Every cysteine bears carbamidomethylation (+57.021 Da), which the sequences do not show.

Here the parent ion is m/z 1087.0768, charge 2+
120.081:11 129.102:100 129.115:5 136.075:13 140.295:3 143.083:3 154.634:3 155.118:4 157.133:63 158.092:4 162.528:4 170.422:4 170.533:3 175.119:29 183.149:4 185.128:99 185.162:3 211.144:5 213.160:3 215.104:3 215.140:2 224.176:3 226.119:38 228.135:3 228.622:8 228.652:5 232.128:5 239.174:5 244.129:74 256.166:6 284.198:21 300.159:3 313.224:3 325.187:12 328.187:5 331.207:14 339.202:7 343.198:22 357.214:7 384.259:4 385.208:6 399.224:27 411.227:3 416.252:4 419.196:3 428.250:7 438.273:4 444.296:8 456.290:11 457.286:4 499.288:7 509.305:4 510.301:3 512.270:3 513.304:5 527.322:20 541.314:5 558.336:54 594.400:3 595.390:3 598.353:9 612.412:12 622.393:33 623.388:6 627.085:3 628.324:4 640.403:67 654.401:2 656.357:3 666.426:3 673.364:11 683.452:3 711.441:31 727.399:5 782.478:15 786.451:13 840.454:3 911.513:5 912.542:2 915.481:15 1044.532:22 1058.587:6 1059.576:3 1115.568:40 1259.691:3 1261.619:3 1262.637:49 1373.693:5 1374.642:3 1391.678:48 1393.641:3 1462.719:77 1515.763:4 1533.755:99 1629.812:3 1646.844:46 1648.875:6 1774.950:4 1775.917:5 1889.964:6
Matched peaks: 175.12 -> y1+ +R, 331.21 -> y3+ +GV, 444.30 -> y4+ +L, 558.34 -> y5+ +N, 673.36 -> y6+ +D, 786.45 -> y7+ +L, 915.48 -> y8+ +E, 1044.53 -> y9+ +E, 1115.57 -> y10+ +A, 1262.64 -> y11+ +F, 1391.68 -> y12+ +E, 1462.72 -> y13+ +A, 1533.76 -> y14+ +A, 1646.84 -> y15+ +L, 1774.95 -> y16+ +K, 1889.96 -> y17+ +D, 185.13 -> b2+ +AL, 284.20 -> b3+ +V, 399.22 -> b4+ +D, 527.32 -> b5+ +K, 640.40 -> b6+ +L, 711.44 -> b7+ +A, 782.48 -> b8+ +A, 911.51 -> b9+ +E, 1058.59 -> b10+ +F, 158.09 -> y1-NH3+, 541.31 -> y5-NH3+, 1374.64 -> y12-NH3+, 1629.81 -> y15-NH3+, 509.31 -> b5-H2O+, 622.39 -> b6-H2O+, 157.13 -> a2+, 612.41 -> a6+, 143.08 -> internal-AA, 213.16 -> internal-LV, 215.10 -> internal-VD, 228.14 -> internal-NL, 244.13 -> internal-DK, 256.17 -> internal-LAA, 313.22 -> internal-KLA, 328.19 -> internal-LVD, 343.20 -> internal-VDK, 357.21 -> internal-DKL, 384.26 -> internal-KLAA, 385.21 -> internal-LAAE, 428.25 -> internal-DKLA, 120.08 -> imm F, 129.12 -> imm R
Peptide matches:
#1 ALVDKLAAEFAEELDNLGVR - moderate
#2 AIVDKLAAEFAEELDNLGVR - very low
The I/L forms fit the peaks equally well.
Neutral mass: 2172.139 Da

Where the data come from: Enzyme used for proteolysis: trypsin. Instrument: Q Exactive HF (fragmentation by HCD).